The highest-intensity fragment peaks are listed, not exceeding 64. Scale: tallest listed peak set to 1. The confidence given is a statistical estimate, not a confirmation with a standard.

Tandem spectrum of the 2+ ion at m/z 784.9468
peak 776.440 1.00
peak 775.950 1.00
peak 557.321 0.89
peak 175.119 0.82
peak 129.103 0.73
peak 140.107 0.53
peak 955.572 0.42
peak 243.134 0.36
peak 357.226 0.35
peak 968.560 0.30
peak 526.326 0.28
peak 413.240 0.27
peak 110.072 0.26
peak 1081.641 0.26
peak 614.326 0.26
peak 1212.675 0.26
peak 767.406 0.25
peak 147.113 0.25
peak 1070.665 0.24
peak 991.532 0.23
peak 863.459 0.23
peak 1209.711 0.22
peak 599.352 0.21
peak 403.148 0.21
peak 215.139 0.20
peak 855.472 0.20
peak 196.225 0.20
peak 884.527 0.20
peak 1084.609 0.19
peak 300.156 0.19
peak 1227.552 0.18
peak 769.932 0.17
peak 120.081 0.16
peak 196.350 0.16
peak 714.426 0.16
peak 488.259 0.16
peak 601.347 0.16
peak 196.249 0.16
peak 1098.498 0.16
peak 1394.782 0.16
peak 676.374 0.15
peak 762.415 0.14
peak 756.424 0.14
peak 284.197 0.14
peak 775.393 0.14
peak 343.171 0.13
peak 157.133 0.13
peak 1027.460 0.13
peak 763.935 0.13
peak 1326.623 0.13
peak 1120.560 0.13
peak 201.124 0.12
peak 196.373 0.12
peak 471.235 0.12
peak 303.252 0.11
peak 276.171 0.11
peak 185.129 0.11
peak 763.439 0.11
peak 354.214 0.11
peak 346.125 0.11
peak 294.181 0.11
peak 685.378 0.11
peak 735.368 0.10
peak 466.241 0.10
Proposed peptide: LSRQEAVALLQGQR
How sure: 99%
Mods: none; Calculated monoisotopic mass: 1567.8794 Da; Bond coverage: 10 of 13; Source protein: Adapter molecule crk (CRK, P46108); Position in protein: 18-31; Organism: Homo sapiens; Stretches of unproven order: L1-S2, V7-A8, G12-Q13
Annotation: 776.440 prec-17(2+), 775.950 prec-18(2+), 175.119 y1, 955.572 y9, 357.226 b3, 968.560 b9, 1081.641 b10, 614.326 b5, 1212.675 y11, 767.406 b7-17, 1209.711 b11, 855.472 b8, 884.527 y8, 1084.609 y10, 300.156 internal EAV, 714.426 y6, 488.259 y4, 601.347 y5, 1394.782 b13, 676.374 y12-17(2+), 284.197 internal VAL, 343.171 y3-17, 157.133 internal AL-28, 201.124 b2, 471.235 y4-17, 185.129 internal AL

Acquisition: Origin (species): Homo sapiens. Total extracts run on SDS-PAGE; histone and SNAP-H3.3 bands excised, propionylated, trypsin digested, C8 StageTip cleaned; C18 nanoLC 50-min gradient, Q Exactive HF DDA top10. Experimental condition: strain: U2OS; material: cells (histone gel bands from total extract). The enzyme used for digestion was trypsin. Acquisition details: instrument Q Exactive HF, fragmentation HCD.